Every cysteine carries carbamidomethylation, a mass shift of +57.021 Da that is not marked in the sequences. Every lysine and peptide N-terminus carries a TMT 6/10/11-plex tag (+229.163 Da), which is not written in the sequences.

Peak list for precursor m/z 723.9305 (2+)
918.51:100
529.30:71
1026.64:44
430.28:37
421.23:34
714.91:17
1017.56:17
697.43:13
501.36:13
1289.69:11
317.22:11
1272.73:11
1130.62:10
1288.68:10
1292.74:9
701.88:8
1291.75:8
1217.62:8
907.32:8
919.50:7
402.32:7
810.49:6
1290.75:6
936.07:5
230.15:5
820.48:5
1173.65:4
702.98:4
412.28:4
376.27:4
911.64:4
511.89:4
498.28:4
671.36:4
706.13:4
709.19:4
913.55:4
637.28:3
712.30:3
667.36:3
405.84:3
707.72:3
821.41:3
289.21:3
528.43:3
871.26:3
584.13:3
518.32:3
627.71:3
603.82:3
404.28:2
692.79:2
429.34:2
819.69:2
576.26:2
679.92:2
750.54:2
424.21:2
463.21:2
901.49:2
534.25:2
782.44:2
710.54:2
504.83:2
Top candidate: SLVPALTDFVR (99%)
PTMs: only the fixed ones | Chemical formula: C64[13C]4H112N15[15N]O18 | Calculated mass: 1445.8445 Da | Error: +1.3 ppm | Matched intensity: 72% | Cleavages seen: 9 of 10 | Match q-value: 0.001 | Protein's organism: Homo sapiens | Peptide ends: one end was not made by the enzyme | Stretches of unproven order: P4-A5
Annotation:
918.51	y8
529.30	b3
1026.64	b8
430.28	b2
421.23	y3
714.91	p-H2O^2
1017.56	y9
697.43	b5
501.36	a3
317.22	b1
1272.73	b10
1130.62	y10
919.50	y8 M+1
402.32	a2
810.49	b6
1173.65	b9
412.28	b2-H2O
911.64	b7
637.28	y5
289.21	a1
518.32	y4-H2O
404.28	y3-NH3
750.54	y6
901.49	y8-NH3

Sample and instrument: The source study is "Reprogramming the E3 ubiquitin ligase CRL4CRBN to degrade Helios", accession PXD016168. The sample originates from Homo sapiens. Conditions of this sample: run type: fraction series; strain: Jurkat; material: cells; health: T-cell acute lymphoblastic leukemia cell line; time: 4 hours; tmt channels: vehicle (DMSO) x3, ALV1 1 µM, ALV2 1 µM; fraction: 3. Proteolysis was carried out with trypsin. Fragmentation: CID; instrument: Orbitrap Fusion Lumos. Fragment tolerance: 0.5 m/z.